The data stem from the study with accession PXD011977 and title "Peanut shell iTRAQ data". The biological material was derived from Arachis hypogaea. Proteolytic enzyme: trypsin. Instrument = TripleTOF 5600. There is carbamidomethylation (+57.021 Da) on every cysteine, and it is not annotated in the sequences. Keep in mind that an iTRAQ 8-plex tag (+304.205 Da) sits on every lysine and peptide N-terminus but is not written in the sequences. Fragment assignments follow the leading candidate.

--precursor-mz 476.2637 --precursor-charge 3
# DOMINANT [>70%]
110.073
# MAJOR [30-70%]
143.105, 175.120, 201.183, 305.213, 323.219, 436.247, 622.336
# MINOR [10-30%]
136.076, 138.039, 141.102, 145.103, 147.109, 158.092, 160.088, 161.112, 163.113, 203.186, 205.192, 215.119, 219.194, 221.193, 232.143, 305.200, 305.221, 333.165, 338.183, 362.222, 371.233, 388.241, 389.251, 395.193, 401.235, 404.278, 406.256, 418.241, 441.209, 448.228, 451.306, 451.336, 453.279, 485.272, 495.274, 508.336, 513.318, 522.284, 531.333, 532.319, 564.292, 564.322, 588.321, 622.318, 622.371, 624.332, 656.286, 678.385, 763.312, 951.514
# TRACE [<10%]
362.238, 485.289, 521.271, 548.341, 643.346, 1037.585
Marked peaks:
110.073,imm. H
158.092,y1-NH3
175.120,y1
305.213,cleaved tag
371.233,y3
436.247,b1
448.228,int HNVP
485.289,y4
564.322,b2
622.336,y5
Top hit: MQLQHNVPR (75%) / something else (25%)